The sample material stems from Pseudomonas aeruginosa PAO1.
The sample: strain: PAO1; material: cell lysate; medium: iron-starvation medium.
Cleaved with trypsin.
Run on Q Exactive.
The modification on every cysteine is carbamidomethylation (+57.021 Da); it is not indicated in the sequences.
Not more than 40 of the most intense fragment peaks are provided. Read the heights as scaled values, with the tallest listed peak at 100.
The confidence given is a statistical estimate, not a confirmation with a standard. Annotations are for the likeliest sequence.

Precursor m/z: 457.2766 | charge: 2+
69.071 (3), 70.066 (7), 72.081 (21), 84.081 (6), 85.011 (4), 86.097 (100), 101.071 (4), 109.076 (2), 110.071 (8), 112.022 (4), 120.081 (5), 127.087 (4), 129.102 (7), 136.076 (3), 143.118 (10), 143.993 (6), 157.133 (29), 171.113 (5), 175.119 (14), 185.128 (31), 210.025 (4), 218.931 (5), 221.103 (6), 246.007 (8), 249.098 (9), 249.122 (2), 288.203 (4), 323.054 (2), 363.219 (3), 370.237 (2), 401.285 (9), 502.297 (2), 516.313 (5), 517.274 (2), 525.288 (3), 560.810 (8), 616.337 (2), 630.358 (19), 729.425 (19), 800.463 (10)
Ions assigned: 86.097 imm L/I, 185.128 b2, 157.133 a2, 72.081 imm V, 729.425 y6, 630.358 y5, 175.119 y1, 143.118 int(AV-CO), 800.463 y7, 401.285 y3, 516.313 y4, 171.113 int(AV), 288.203 y2
Interpretation: IAVNDLIR (99%)
Mods: none
Molecular formula: C40H72N12O12
Error: -0.7 ppm
Intensity explained: 70%
Backbone bonds with an ion: 7 of 7
Stretches of unproven order: none